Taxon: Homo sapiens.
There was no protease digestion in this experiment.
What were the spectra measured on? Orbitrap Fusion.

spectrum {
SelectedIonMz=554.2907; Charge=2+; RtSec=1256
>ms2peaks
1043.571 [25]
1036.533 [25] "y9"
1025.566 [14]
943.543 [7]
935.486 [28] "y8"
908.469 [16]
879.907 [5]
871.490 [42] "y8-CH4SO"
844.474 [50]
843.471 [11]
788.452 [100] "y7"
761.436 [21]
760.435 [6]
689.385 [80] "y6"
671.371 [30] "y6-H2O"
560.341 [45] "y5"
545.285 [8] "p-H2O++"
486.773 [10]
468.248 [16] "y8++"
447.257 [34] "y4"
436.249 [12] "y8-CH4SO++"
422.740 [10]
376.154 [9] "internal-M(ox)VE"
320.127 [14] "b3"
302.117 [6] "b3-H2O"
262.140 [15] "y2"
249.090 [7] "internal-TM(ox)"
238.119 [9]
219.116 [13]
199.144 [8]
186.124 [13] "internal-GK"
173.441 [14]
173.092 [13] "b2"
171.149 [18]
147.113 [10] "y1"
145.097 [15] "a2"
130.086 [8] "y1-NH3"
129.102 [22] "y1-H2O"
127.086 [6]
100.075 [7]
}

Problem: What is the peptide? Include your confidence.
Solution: ATM(ox)VELGKDK
How sure: almost certain, 99%

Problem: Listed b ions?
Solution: b2 and b3.